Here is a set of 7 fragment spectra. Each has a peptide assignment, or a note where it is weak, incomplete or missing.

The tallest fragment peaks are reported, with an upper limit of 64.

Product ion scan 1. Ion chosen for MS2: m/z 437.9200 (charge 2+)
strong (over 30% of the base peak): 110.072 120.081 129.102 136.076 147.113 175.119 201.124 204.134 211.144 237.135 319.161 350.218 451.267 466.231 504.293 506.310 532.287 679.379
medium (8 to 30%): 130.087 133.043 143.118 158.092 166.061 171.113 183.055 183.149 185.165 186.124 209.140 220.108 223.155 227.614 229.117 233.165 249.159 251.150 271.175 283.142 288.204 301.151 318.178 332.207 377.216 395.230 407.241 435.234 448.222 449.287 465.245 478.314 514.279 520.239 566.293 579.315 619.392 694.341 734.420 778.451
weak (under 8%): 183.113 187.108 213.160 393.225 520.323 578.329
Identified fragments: no assignments
Leading candidate: none found

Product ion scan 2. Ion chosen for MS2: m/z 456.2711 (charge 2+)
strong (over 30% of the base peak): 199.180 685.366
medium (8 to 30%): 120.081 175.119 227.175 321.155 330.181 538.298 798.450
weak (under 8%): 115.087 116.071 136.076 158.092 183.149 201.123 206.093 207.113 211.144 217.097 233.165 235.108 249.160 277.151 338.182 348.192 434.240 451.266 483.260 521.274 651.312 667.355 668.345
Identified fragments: 175.12 (y1), 338.18 (y2), 451.27 (y3), 538.30 (y4), 685.37 (y5), 798.45 (y6), 227.18 (b2), 158.09 (y1-17), 321.16 (y2-17), 434.24 (y3-17), 521.27 (y4-17), 667.36 (y5-18), 668.35 (y5-17), 199.18 (a2), 201.12 (int SL), 207.11 (int FS-28), 217.10 (int FS-18), 235.11 (int FS), 330.18 (int IFS-18), 348.19 (int IFS), 120.08 (immonium F), 136.08 (immonium Y)
Leading candidate: LIFSLYR
Reliability: high
Not ruled out: none

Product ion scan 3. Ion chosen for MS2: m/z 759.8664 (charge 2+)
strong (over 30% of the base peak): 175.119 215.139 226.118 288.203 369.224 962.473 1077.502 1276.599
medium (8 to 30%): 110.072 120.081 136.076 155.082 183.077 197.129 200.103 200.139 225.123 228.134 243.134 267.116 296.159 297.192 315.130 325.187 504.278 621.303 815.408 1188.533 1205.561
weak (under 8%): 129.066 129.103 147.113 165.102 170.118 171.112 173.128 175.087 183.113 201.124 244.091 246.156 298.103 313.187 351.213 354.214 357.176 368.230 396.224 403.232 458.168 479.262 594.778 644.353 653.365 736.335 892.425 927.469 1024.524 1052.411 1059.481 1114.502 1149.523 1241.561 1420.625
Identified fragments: no assignments
Leading candidate: no confident match

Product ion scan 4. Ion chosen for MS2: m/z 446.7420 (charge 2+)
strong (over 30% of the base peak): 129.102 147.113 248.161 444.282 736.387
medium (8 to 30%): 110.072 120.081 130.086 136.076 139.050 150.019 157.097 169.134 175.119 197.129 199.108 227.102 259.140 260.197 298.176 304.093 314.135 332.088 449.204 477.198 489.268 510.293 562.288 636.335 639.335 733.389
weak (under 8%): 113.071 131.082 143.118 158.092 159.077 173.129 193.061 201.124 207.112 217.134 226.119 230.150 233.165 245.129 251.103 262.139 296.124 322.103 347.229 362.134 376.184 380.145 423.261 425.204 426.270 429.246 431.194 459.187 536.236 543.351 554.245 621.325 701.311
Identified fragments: 147.11 (y1), 260.20 (y2), 423.26 (y3), 510.29 (y4), 639.34 (y5), 736.39 (y6), 157.10 (b2), 130.09 (y1-17), 621.33 (y5-18), 129.10 (a2), 296.12 (int PES-18), 314.14 (int PES), 362.13 (int ESY-18), 380.15 (int ESY), 477.20 (int PESY), 136.08 (immonium Y)
Leading candidate: GVPESYLK
Reliability: high
Not ruled out: none

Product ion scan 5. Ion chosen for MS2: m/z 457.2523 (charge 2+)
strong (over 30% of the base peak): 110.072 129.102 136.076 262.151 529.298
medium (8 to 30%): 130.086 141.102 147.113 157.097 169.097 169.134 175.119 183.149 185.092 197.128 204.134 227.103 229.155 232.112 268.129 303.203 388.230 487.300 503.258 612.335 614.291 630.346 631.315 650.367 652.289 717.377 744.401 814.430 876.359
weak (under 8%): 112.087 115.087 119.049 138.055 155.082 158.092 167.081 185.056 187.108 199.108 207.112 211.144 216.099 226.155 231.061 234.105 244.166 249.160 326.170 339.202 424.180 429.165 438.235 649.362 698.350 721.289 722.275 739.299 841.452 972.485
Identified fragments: 147.11 (y1), 204.13 (y2), 303.20 (y3), 529.30 (y5), 630.35 (y6), 717.38 (y7), 814.43 (y8), 197.13 (b2), 129.10 (y1-18), 130.09 (y1-17), 187.11 (y2-17), 612.34 (y6-18), 169.13 (a2), 326.17 (int PEV)
Leading candidate: VPSTPEVGK
Reliability: very high
Not ruled out: none

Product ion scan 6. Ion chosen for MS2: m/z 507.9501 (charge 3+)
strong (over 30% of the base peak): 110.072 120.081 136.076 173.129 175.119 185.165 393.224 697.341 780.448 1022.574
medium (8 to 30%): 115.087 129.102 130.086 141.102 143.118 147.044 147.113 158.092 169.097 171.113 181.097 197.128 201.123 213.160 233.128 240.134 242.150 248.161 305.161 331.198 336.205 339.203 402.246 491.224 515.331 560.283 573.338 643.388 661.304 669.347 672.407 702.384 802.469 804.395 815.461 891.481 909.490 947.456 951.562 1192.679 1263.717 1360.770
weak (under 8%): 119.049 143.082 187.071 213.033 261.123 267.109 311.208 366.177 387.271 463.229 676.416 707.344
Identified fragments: no assignments
Leading candidate: no confident match

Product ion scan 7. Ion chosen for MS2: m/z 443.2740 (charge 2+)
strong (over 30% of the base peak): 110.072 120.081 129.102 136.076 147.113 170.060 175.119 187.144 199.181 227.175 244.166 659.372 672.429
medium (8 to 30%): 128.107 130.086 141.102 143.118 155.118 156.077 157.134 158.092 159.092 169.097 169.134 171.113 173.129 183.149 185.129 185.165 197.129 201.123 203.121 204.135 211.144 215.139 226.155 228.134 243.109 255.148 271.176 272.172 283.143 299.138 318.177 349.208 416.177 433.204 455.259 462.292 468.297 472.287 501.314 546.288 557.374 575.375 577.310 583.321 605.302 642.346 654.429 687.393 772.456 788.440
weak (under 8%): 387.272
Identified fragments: 147.11 (y1), 204.14 (y2), 318.18 (y3), 433.20 (y4), 546.29 (y5), 659.37 (y6), 772.46 (y7), 227.18 (b2), 129.10 (y1-18), 130.09 (y1-17), 416.18 (y4-17), 642.35 (y6-17), 199.18 (a2)
Leading candidate: ILLLDNGK
Reliability: very high
Not ruled out: none

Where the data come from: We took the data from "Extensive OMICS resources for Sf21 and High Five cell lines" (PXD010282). Species listed for the study: Spodoptera frugiperda and Trichoplusia ni. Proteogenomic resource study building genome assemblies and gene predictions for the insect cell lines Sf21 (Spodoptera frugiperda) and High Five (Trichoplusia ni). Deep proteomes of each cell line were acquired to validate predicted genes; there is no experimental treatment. Protease for the digest: trypsin. Multiply charged fragments may be listed at their singly charged m/z, since the data were charge-deconvoluted.